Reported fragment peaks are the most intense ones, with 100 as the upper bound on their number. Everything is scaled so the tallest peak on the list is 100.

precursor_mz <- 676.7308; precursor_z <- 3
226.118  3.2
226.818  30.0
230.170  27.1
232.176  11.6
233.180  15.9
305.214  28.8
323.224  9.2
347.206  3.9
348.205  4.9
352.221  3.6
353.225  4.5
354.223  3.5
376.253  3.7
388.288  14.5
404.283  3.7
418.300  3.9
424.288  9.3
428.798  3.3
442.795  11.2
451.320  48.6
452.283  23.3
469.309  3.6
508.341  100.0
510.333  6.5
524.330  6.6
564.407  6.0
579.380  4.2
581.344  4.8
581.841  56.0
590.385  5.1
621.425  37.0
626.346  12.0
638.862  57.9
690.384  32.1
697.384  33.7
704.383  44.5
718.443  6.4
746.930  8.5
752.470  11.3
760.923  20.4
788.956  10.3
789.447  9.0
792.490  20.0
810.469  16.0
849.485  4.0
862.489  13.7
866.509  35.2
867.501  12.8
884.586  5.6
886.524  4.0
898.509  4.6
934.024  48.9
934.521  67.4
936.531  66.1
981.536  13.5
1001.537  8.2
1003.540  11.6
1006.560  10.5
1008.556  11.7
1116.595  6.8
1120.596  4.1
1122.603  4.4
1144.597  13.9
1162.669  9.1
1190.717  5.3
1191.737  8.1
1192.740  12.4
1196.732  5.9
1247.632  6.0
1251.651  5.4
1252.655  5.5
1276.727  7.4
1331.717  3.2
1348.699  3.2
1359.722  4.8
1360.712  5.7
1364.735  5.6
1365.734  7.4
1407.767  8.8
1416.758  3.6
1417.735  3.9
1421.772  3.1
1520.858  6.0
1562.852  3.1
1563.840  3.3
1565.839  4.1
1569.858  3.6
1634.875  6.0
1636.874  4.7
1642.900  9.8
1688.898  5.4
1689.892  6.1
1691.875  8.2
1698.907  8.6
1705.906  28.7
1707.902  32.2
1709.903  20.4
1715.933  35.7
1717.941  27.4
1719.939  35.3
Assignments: 451.320: y(1) +K(tmtpro), 508.341: y(2) +G, 621.425: y(3) +I, 752.470: y(4) +M, 866.509: y(5) +N, 981.536: y(6) +D, 1144.597: y(7) +Y, 788.956: y(8)++ +K(tmtpro), 452.283: b(1) +(tmtpro)-F, 884.586: b(2) +K(tmtpro), 442.795: b(2)++, 524.330: b(3)++ +Y, 1162.669: b(4) +D, 581.841: b(4)++, 1276.727: b(5) +N, 638.862: b(5)++, 1407.767: b(6) +M, 704.383: b(6)++, 1520.858: b(7) +I, 760.923: b(7)++, 849.485: y(5)-NH3, 424.288: a(1), 305.214: whole tag
Ranked matches: {"(tmtpro)-FK(tmtpro)YDNMIGK(tmtpro)": "firm, 99%"}
Modified residues: a TMTpro tag on the N-terminus, a TMTpro tag on K2 and a TMTpro tag on K9
Elemental formula: C75[13C]21H153N15[15N]6O23S
Explained intensity: 38%
Bond coverage: 8 of 8
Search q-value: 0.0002
Taxon: Bdellovibrio bacteriovorus
Precursor neutral mass: 2027.171 Da

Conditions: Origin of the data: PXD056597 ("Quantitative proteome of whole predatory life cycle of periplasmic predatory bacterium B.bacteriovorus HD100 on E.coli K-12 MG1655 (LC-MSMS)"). The sample derives from Bdellovibrio bacteriovorus HD100. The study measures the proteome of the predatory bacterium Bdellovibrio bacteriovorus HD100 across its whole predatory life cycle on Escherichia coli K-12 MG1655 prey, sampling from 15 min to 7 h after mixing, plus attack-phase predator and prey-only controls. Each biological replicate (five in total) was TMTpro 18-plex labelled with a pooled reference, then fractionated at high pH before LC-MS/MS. The sample: strain: HD100 and K-12 MG1655; material: cell pellet; genotype: wild type; medium: Ca/HEPES buffer. Peptides were generated by digestion with trypsin. Acquisition was done on Orbitrap Fusion Lumos.